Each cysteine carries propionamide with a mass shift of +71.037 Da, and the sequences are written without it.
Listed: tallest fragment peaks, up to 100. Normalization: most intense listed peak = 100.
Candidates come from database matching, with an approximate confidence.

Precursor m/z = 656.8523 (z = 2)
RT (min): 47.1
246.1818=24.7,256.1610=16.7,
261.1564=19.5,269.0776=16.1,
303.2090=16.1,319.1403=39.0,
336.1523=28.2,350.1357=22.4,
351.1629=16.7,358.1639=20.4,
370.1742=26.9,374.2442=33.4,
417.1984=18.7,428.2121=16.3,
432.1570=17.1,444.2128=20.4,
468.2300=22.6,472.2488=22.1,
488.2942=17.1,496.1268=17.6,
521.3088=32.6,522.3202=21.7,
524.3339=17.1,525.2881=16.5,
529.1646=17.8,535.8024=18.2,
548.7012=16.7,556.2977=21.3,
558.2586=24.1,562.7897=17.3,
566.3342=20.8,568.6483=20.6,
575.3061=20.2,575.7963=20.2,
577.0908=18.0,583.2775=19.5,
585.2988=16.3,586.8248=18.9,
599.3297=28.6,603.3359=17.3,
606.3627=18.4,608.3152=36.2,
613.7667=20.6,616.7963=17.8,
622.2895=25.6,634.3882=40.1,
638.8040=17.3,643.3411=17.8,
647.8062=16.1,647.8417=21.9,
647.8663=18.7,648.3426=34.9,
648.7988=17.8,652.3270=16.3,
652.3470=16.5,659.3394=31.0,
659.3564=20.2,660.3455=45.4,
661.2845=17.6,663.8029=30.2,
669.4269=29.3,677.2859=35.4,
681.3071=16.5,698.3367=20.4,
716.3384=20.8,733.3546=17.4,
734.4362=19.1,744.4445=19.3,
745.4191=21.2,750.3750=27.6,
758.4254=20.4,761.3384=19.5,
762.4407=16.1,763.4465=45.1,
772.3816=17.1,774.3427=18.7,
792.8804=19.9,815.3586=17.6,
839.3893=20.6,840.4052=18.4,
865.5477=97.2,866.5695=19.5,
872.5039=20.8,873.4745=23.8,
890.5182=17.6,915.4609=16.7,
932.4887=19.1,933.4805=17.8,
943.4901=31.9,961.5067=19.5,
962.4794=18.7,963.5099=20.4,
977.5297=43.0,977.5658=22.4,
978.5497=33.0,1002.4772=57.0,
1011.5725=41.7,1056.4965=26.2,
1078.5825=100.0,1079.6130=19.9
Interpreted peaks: {"246.18": "y2 +VK", "374.24": "y4 +GA", "521.31": "y5 +F", "634.39": "y6 +I", "762.44": "y7 +Q", "890.52": "y8 +Q", "977.53": "y9 +S", "1078.58": "y10 +T", "575.31": "y11^2 +A", "336.15": "b3 +YAT", "745.42": "y7-NH3", "873.47": "y8-NH3", "661.28": "b6-H2O", "647.84": "prec-H2O^2", "648.34": "prec-NH3^2"}
Top hit: YATSQQIFGAVK
Reliability: firm
Not ruled out: none close
Formula: C60H93N15O18; Precursor error: +5.9 ppm; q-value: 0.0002; Protein's organism: Homo sapiens; Measured neutral mass: 1311.690 Da; Peptide ends: one end was not made by the enzyme

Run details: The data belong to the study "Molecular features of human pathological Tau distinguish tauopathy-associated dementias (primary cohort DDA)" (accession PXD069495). Sample from Homo sapiens. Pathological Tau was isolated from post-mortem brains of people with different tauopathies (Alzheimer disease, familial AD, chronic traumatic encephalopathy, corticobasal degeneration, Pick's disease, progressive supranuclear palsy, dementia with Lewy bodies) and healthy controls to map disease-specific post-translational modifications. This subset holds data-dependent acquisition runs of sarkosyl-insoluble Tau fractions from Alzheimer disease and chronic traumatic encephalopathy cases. Recorded for this sample: material: cerebral cortex; clinical group: chronic traumatic encephalopathy; extract: sarkosyl-insoluble fraction. For digestion, trypsin was used. Spectrometer: timsTOF Pro.